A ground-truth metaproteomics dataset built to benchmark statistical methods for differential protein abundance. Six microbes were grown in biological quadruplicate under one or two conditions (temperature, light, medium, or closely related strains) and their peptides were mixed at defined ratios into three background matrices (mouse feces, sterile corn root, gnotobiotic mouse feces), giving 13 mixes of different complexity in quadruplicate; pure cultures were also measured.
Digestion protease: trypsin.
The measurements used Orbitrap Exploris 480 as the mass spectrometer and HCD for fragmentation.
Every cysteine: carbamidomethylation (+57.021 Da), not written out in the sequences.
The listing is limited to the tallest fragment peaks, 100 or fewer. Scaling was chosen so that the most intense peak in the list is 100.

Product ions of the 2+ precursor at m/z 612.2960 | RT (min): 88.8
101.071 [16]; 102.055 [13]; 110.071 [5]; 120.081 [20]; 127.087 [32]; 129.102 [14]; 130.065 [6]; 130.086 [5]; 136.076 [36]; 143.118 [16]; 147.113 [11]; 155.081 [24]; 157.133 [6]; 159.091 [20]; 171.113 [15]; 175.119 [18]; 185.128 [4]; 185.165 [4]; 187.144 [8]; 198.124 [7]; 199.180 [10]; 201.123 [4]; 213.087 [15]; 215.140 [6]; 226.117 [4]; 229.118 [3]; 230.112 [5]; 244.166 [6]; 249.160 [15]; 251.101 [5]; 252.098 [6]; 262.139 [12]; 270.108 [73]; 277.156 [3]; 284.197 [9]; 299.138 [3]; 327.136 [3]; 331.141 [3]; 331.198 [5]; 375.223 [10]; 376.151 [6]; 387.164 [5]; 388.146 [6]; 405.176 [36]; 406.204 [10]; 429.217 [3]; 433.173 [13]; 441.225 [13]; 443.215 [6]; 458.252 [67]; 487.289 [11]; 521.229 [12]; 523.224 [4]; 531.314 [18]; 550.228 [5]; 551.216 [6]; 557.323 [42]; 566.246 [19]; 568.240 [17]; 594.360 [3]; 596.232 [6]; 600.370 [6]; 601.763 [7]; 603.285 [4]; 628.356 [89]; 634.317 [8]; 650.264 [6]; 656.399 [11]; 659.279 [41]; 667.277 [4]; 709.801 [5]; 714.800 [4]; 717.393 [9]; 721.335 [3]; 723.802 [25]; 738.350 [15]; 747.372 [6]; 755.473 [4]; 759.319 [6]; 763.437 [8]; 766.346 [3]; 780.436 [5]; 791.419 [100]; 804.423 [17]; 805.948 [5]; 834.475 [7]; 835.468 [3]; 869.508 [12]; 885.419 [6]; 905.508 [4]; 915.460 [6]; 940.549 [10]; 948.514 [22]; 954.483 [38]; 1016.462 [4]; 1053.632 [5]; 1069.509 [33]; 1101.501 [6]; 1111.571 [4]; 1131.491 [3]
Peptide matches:
1. GPDYYAVPWR (0.99)
Chemical formula: C59H78N14O15
Mass error: +0.3 ppm
Cleavages seen: 7 of 9
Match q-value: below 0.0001
Measured neutral mass: 1222.577 Da
Order not fixed by the main ion series: G1-P2, P8-W9
Peaks accounted for:
175.119	y1 +R
458.252	y3 +PW
557.323	y4 +V
628.356	y5 +A
791.419	y6 +Y
954.483	y7 +Y
1069.509	y8 +D
155.081	b2 +GP
270.108	b3 +D
433.173	b4 +Y
596.232	b5 +Y
667.277	b6 +A
766.346	b7 +V
441.225	y3-NH3
252.098	b3-H2O
127.087	a2
405.176	a4
568.240	a5
603.285	p-H2O^2
143.118	internal AV-CO
171.113	internal AV
213.087	internal PD
299.138	internal YY-CO
327.136	internal YY
376.151	internal PDY
136.076	immonium Y
159.091	immonium W
Probable second peptide in the scan: TLDRDHFMDADEAQSWGVIDK (4+), giving y1 147.113, b2 215.140, y2 262.139, y3 375.223, y5 531.314, y6 717.393, b6 738.350, y7 804.423, b7 885.419, b8 1016.462, b9 1131.491